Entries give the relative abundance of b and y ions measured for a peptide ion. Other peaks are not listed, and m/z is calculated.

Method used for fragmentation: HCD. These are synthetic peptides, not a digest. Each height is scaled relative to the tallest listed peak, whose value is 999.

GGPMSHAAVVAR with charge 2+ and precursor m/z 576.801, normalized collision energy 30
(115.050,8) (b2)
(175.119,210) (y1)
(212.103,413) (b3)
(246.156,99) (y2)
(343.143,64) (b4)
(345.224,164) (y3)
(362.217,241) (y7²⁺)
(405.733,319) (y8²⁺)
(430.175,135) (b5)
(444.293,142) (y4)
(471.253,50) (y9²⁺)
(515.330,455) (y5)
(519.779,999) (y10²⁺)
(548.290,235) (y11²⁺)
(567.234,177) (b6)
(586.367,821) (y6)
(638.271,166) (b7)
(709.309,84) (b8)
(723.426,796) (y7)
(808.377,114) (b9)
(810.458,757) (y8)
(907.445,153) (b10)
(941.499,185) (y9)
(978.483,52) (b11)

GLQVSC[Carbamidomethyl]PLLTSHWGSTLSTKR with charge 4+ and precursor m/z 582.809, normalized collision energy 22
(171.113,342) (b2)
(175.119,15) (y1)
(299.171,683) (b3)
(353.216,17) (y6²⁺)
(398.240,200) (b4)
(420.555,7) (y11³⁺)
(425.243,8) (y8²⁺)
(454.237,34) (y12³⁺)
(485.272,73) (b5)
(491.294,24) (y4)
(491.932,31) (y13³⁺)
(518.283,25) (y9²⁺)
(529.626,20) (y14³⁺)
(561.977,554) (y15³⁺)
(615.321,511) (y16³⁺)
(630.328,48) (y11²⁺)
(644.332,989) (y17³⁺)
(677.354,999) (y18³⁺)
(680.852,145) (y12²⁺)
(720.041,459) (y19³⁺)
(737.394,108) (y13²⁺)
(793.936,28) (y14²⁺)
(842.462,608) (y15²⁺)
(922.478,48) (y16²⁺)
(965.994,71) (y17²⁺)

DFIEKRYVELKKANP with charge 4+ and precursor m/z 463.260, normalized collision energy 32
(116.071,999) (y1)
(230.114,11) (y2)
(263.103,222) (b2)
(279.174,7) (y5²⁺)
(301.151,3) (y3)
(335.716,118) (y6²⁺)
(376.187,32) (b3)
(400.237,6) (y7²⁺)
(429.246,36) (y4)
(449.270,54) (y11³⁺)
(449.771,4) (y8²⁺)
(474.598,5) (b11³⁺)
(476.748,4) (b7²⁺)
(492.284,145) (y12³⁺)
(505.229,6) (b4)
(517.296,17) (b12³⁺)
(529.979,371) (y13³⁺)
(531.303,5) (y9²⁺)
(540.975,111) (b13³⁺)
(557.341,39) (y5)
(578.989,134) (b14³⁺)
(579.002,134) (y14³⁺)
(590.803,29) (b9²⁺)
(609.354,9) (y10²⁺)
(647.346,8) (b10²⁺)
(670.425,14) (y6)
(673.401,47) (y11²⁺)
(711.393,23) (b11²⁺)
(737.922,111) (y12²⁺)
(775.440,9) (b12²⁺)
(799.467,13) (y7)
(810.959,30) (b13²⁺)

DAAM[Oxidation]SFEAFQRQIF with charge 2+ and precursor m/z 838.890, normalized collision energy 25
(166.086,87) (y1)
(187.071,107) (b2)
(258.108,326) (b3)
(279.170,170) (y2)
(405.144,432) (b4)
(407.229,46) (y3)
(492.176,163) (b5)
(563.330,371) (y4)
(635.780,379) (b11²⁺)
(639.244,147) (b6)
(699.809,999) (b12²⁺)
(710.340,85) (y11²⁺)
(745.858,89) (y12²⁺)
(756.351,527) (b13²⁺)
(768.287,158) (b7)
(838.457,959) (y6)
(909.494,470) (y7)
(986.392,119) (b9)
(1038.537,455) (y8)
(1114.451,60) (b10)
(1185.605,199) (y9)
(1270.552,137) (b11)
(1272.637,277) (y10)
(1398.611,128) (b12)
(1419.673,25) (y11)

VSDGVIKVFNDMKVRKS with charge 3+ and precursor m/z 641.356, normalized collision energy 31
(106.050,90) (y1)
(187.108,423) (b2)
(234.145,25) (y2)
(302.135,57) (b3)
(309.208,68) (y5²⁺)
(359.156,365) (b4)
(374.729,511) (y6²⁺)
(390.246,106) (y3)
(432.242,47) (y7²⁺)
(458.225,109) (b5)
(489.314,215) (y4)
(530.295,14) (b10²⁺)
(562.798,145) (y9²⁺)
(571.309,43) (b6)
(587.809,21) (b11²⁺)
(612.332,284) (y10²⁺)
(617.409,196) (y5)
(676.379,534) (y11²⁺)
(699.404,96) (b7)
(732.921,707) (y12²⁺)
(748.450,122) (y6)
(782.456,111) (y13²⁺)
(798.472,53) (b8)
(810.966,408) (y14²⁺)
(863.477,102) (y7)
(868.480,743) (y15²⁺)
(911.996,999) (y16²⁺)
(977.520,78) (y8)
(1124.588,185) (y9)
(1174.610,91) (b11)
(1223.656,116) (y10)
(1351.751,50) (y11)

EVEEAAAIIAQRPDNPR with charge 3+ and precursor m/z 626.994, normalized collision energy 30
(175.119,63) (y1)
(229.118,190) (b2)
(272.172,37) (y2)
(358.161,58) (b3)
(386.215,247) (y3)
(441.731,28) (y7²⁺)
(477.249,152) (y8²⁺)
(487.203,22) (b4)
(533.791,287) (y9²⁺)
(558.241,16) (b5)
(590.333,337) (y10²⁺)
(598.294,50) (y5)
(625.852,724) (y11²⁺)
(661.370,899) (y12²⁺)
(696.889,871) (y13²⁺)
(747.383,20) (b14²⁺)
(761.410,564) (y14²⁺)
(825.932,999) (y15²⁺)

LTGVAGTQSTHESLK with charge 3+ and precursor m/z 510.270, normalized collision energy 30
(147.113,448) (y1)
(215.139,415) (b2)
(260.197,182) (y2)
(347.229,125) (y3)
(465.238,89) (y8²⁺)
(476.271,82) (y4)
(515.762,99) (y9²⁺)
(544.273,501) (y10²⁺)
(579.791,977) (y11²⁺)
(613.330,87) (y5)
(629.325,155) (y12²⁺)
(635.307,181) (b13²⁺)
(657.836,999) (y13²⁺)
(691.849,119) (b14²⁺)
(708.360,527) (y14²⁺)
(801.410,218) (y7)
(929.469,75) (y8)
(1087.538,142) (y10)
(1158.575,70) (y11)

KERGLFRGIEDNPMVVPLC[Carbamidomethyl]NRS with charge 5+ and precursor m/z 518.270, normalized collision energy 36
(106.050,41) (y1)
(258.145,10) (b2)
(262.151,8) (y2)
(268.616,5) (y4²⁺)
(325.158,4) (y5²⁺)
(353.214,6) (b9³⁺)
(373.684,390) (y6²⁺)
(376.194,37) (y3)
(396.228,4) (b10³⁺)
(414.246,4) (b3)
(423.219,26) (y7²⁺)
(434.570,52) (b11³⁺)
(472.585,549) (b12³⁺)
(504.935,72) (b13³⁺)
(536.225,199) (y4)
(548.616,7) (b14³⁺)
(581.638,4) (b15³⁺)
(593.838,18) (b10²⁺)
(649.309,113) (y5)
(651.352,250) (b11²⁺)
(708.373,999) (b12²⁺)
(746.361,525) (y6)
(756.900,16) (b13²⁺)
(822.420,205) (b14²⁺)
(845.430,32) (y7)
(871.954,53) (b15²⁺)
(944.498,16) (y8)

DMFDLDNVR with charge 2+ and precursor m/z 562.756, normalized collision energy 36
(175.119,291) (y1)
(247.075,265) (b2)
(274.187,65) (y2)
(388.230,473) (y3)
(394.143,21) (b3)
(503.257,366) (y4)
(616.341,859) (y5)
(731.368,999) (y6)
(878.437,903) (y7)

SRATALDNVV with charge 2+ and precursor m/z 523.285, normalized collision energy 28
(118.086,66) (y1)
(217.155,45) (y2)
(244.140,10) (b2)
(300.677,21) (b6²⁺)
(358.190,42) (b7²⁺)
(415.212,99) (b8²⁺)
(416.225,29) (b4)
(464.746,124) (b9²⁺)
(487.262,94) (b5)
(600.346,179) (b6)
(715.373,238) (b7)
(802.430,10) (y8)
(829.416,999) (b8)
(928.485,120) (b9)

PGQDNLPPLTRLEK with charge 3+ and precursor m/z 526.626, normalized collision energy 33
(147.113,243) (y1)
(155.081,157) (b2)
(283.140,157) (b3)
(398.167,163) (b4)
(428.766,236) (y7²⁺)
(477.293,999) (y8²⁺)
(512.210,547) (b5)
(625.294,528) (b6)
(646.388,142) (y5)
(716.383,81) (b13²⁺)
(740.910,202) (y13²⁺)
(759.472,90) (y6)
(856.525,996) (y7)
(953.578,528) (y8)

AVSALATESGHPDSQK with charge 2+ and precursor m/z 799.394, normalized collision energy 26
(147.113,87) (y1)
(171.113,100) (b2)
(258.145,114) (b3)
(275.171,22) (y2)
(329.182,346) (b4)
(362.203,256) (y3)
(442.266,364) (b5)
(477.230,56) (y4)
(513.303,223) (b6)
(543.247,21) (y10²⁺)
(574.283,991) (y5)
(578.765,121) (y11²⁺)
(614.351,88) (b7)
(635.307,162) (y12²⁺)
(670.826,203) (y13²⁺)
(711.342,136) (y6)
(714.342,857) (y14²⁺)
(743.393,59) (b8)
(763.876,50) (y15²⁺)
(768.363,313) (y7)
(830.425,47) (b9)
(855.396,540) (y8)
(984.438,393) (y9)
(1024.506,551) (b11)
(1085.486,973) (y10)
(1156.523,999) (y11)
(1236.585,141) (b13)
(1269.607,264) (y12)
(1323.618,16) (b14)
(1340.644,50) (y13)
(1427.676,100) (y14)
(1451.676,55) (b15)

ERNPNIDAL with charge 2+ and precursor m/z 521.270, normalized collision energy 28
(132.102,364) (y1)
(203.139,339) (y2)
(286.151,42) (b2)
(306.148,135) (b5²⁺)
(318.166,72) (y3)
(362.690,88) (b6²⁺)
(400.194,140) (b3)
(420.204,270) (b7²⁺)
(431.250,14) (y4)
(455.723,155) (b8²⁺)
(497.247,18) (b4)
(611.290,498) (b5)
(642.346,29) (y6)
(724.374,401) (b6)
(756.389,8) (y7)
(839.401,999) (b7)
(910.438,568) (b8)

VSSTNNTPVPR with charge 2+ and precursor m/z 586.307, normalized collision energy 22
(175.119,50) (y1)
(187.108,334) (b2)
(272.172,871) (y2)
(274.140,29) (b3)
(371.240,44) (y3)
(375.187,57) (b4)
(399.217,28) (y7²⁺)
(449.741,86) (y8²⁺)
(468.293,999) (y4)
(489.230,82) (b5)
(493.257,674) (y9²⁺)
(536.773,423) (y10²⁺)
(569.341,310) (y5)
(603.273,110) (b6)
(683.383,253) (y6)
(704.321,165) (b7)
(797.426,307) (y7)
(801.374,18) (b8)
(898.474,186) (y8)
(900.442,179) (b9)
(985.506,380) (y9)
(997.495,16) (b10)
(1072.538,152) (y10)